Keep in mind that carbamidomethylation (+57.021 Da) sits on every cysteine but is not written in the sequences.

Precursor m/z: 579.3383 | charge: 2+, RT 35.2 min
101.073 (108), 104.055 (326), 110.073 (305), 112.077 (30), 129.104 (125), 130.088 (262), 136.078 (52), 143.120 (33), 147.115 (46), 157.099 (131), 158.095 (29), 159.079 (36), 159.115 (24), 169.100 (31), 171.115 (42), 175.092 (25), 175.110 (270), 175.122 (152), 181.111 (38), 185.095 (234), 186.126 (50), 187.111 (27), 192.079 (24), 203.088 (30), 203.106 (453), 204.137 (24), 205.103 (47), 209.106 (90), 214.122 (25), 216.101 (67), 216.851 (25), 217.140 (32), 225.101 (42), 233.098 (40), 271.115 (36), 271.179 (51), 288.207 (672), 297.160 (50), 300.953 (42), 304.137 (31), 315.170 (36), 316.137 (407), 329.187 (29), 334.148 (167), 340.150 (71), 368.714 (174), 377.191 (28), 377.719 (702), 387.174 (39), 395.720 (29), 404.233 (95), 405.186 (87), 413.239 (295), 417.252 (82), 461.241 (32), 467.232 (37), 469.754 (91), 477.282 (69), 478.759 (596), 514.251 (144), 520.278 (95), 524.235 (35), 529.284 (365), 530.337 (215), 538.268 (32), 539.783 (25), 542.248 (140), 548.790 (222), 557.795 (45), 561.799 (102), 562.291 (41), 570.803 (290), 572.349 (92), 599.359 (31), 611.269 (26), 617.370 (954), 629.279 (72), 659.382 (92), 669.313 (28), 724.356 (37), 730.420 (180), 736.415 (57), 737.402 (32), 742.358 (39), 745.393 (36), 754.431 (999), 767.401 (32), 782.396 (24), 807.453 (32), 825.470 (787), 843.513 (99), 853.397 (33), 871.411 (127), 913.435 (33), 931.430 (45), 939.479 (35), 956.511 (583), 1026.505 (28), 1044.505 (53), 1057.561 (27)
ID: VSQLASPQSLK
Confidence in the match: 0.90
Competing matches: none
Modifications: none
Formula: C50H88N14O17
Explained intensity: 9%
Backbone bonds with an ion: 6 of 10
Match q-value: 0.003
From protein: Penicillin-binding protein (CKN69_01585, A0A7Z8D0D1)
Residues: 67-77
Species: Carnobacterium divergens
Precursor neutral mass: 1156.662 Da
Order not fixed by the main ion series: V1-S2, P7-L10
Peak labels:
147.115	y1
572.349	y5
659.382	y6
730.420	y7
843.513	y8
187.111	b2
315.170	b3
129.104	y1-H2O
130.088	y1-NH3
477.282	y9-H2O²⁺
169.100	b2-H2O
297.160	b3-H2O
159.115	a2
101.073	immonium Q
Looks chimeric with: TTMAHSLELR, charge 2, m/z 579.81; its peaks: y1 175.122, b2 203.106, y2 288.207, b3 334.148, b4 405.186, y3 417.252, y4 530.337, b5 542.248, y5 617.370, b6 629.279, y6 754.431, y7 825.470, b8 871.411, y8 956.511, y9 1057.561

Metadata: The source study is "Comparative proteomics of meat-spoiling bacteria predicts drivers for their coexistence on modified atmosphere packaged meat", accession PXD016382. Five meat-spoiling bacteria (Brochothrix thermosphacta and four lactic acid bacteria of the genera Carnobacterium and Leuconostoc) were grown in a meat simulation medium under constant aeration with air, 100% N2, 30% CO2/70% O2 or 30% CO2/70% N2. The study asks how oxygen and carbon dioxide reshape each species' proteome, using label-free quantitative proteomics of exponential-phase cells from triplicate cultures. Experimental condition: material: bacterial cells; medium: meat simulation medium; time: exponential growth phase. Digested with trypsin. Precursors were fragmented using HCD; instrument: Q Exactive HF-X.